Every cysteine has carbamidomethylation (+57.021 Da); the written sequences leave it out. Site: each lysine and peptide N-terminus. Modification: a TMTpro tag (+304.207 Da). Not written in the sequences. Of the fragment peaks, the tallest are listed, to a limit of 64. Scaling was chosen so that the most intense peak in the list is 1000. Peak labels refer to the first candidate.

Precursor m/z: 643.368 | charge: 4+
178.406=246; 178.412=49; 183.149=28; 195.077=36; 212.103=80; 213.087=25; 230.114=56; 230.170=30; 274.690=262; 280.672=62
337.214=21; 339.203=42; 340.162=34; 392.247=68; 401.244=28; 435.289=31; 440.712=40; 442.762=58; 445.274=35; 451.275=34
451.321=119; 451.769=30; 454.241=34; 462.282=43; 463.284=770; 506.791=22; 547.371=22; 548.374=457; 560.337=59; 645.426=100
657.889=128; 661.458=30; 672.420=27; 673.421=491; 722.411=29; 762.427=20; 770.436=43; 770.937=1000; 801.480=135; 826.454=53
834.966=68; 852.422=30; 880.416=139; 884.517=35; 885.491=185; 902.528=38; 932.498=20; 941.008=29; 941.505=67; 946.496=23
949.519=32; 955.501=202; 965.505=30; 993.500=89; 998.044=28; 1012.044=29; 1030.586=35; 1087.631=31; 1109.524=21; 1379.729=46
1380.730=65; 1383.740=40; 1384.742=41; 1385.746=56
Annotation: 212.103 [internal QT-H2O]; 230.114 [internal QT]; 274.690 [y2++]; 339.203 [internal PIQ]; 392.247 [b1]; 435.289 [a2]; 445.274 [b2-H2O]; 451.321 [y1]; 454.241 [internal PEAR]; 463.284 [b2]; 548.374 [y2]; 560.337 [b3]; 645.426 [a4]; 657.889 [y9++]; 661.458 [y3]; 673.421 [b4]; 722.411 [y10++]; 762.427 [y11-NH3++]; 770.937 [y11++]; 801.480 [b5]; 826.454 [y12-NH3++]; 834.966 [y12++]; 884.517 [b6-H2O]; 885.491 [y13++]; 902.528 [b6]; 941.008 [y14-NH3++]; 946.496 [b15-H2O++]; 949.519 [y14++]; 955.501 [b15++]; 1012.044 [b16++]; 1030.586 [b7]; 1087.631 [y7]
Candidate: SAPIQTQPEARPEAELPK
Confidence: near certain
Could also be: nothing close
Monoisotopic mass: 2569.4361 Da
Matched intensity: 75%
From protein: Protein AHNAK2 (AHNAK2, Q8IVF2)
Position in protein: 5672-5689
Taxon: Homo sapiens
Observed mass: 2569.443 Da

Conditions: Organism(s): Homo sapiens. Digestion was done with trypsin. Fragment spectra were generated by HCD and measured on Orbitrap Fusion Lumos.